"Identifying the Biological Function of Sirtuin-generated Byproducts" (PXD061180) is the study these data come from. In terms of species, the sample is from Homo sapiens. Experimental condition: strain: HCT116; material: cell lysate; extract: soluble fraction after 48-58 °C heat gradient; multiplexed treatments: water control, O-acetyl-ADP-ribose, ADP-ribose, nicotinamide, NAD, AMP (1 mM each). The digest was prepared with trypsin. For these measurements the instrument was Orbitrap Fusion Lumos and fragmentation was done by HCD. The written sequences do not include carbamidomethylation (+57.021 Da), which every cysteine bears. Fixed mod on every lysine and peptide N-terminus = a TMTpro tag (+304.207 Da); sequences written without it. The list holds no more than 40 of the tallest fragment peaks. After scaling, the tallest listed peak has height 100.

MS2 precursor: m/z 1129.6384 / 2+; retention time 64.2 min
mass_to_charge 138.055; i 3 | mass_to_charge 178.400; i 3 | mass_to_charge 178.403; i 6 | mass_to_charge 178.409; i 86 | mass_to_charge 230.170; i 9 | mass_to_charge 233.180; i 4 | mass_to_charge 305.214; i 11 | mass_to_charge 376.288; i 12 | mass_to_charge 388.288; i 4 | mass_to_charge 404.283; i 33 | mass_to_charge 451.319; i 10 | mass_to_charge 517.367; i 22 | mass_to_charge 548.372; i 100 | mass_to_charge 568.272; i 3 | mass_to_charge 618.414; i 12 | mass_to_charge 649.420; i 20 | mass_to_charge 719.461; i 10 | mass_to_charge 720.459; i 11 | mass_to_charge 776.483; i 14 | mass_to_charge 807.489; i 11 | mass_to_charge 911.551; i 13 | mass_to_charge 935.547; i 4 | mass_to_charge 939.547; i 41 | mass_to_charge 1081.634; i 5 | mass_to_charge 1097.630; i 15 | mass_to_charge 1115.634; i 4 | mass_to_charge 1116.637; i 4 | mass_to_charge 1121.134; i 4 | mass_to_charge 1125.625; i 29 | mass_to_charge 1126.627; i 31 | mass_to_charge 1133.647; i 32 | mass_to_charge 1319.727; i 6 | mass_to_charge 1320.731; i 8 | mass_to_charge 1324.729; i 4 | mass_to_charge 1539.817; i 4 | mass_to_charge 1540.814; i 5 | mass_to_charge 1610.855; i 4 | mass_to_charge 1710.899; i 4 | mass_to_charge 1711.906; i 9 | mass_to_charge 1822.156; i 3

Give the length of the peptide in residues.
15 residues in total.

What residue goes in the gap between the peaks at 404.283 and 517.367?
The gap comes to 113.084. The residue that fits is leucine or isoleucine (L/I), residue mass 113.084.

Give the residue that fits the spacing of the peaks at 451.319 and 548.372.
It works out to 97.053, which fits proline (P) (residue mass 97.053).

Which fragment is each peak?
548.37: y2 | 939.55: b6 | 404.28: b1 | 1133.65: y8 | 1126.63: b7 iso1 | 1125.63: b7 | 517.37: b2 | 649.42: y3 | 1097.63: a7 | 776.48: b5 | 911.55: a6 | 618.41: b3 | 376.29: a1 | 720.46: y4 | 305.21: whole tag | 807.49: y5 | 719.46: b4 | 451.32: y1 | 1320.73: y9 iso1 | 1319.73: y9 | 1540.81: y11 iso1 | 1710.90: b13 | 1539.82: y11 | 1116.64: y8-H2O iso1 | 935.55: y6 | 1121.13: p-NH3 2+ | 1115.63: y8-H2O

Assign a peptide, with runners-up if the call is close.
1. VLTTGYWPTQSATPK (confidence 99%)

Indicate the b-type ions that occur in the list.
b1, b2, b3, b4, b5, b6, b7 and b13.

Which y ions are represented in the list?
y1, y2, y3, y4, y5, y6, y8, y9 and y11.

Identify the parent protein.
Cullin-3 (CUL3, Q13618), residues 507 to 521.